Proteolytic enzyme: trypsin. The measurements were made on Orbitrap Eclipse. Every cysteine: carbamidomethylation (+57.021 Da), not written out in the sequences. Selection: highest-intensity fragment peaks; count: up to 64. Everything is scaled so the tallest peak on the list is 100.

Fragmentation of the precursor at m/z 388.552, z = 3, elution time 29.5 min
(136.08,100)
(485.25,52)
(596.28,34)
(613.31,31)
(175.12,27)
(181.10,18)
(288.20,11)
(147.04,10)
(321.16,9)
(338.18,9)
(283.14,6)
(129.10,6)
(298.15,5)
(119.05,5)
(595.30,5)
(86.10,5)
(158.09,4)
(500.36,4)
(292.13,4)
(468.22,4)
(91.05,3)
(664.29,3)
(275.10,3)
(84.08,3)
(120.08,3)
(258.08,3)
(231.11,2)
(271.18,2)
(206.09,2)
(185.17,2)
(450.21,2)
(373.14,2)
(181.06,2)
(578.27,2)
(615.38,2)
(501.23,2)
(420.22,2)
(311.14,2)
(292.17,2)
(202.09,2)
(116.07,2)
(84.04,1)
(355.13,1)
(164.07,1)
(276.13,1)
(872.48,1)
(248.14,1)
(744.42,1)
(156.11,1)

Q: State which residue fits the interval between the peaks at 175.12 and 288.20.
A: The step is 113.08; leucine or isoleucine (L/I) has residue mass 113.08 and matches it.

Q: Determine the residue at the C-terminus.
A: Arginine (R)

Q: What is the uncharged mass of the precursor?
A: With 1.00728 as the proton mass, (m/z − 1.00728) × 3 = 1162.634 Da.

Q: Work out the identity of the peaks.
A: {"84.04": "E-H2O immonium", "84.08": "K-NH3 immonium", "86.10": "L/I immonium", "136.08": "Y immonium", "158.09": "y1-NH3", "175.12": "y1", "271.18": "y2-NH3", "288.20": "y2", "292.17": "b2", "355.13": "internal QED-H2O", "373.14": "internal QED", "420.22": "b3", "500.36": "y4", "501.23": "internal KQED", "615.38": "y5", "664.29": "b5", "744.42": "y6", "872.48": "y7"}

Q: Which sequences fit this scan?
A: YKQEDIVLR
Est. probability: 99%

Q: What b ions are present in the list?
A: b2, b3 and b5.

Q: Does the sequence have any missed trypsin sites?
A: 1, on the C-terminal side of K2.

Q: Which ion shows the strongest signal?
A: The ion at m/z 136.08 is Y immonium, corresponding to the immonium ion of tyrosine.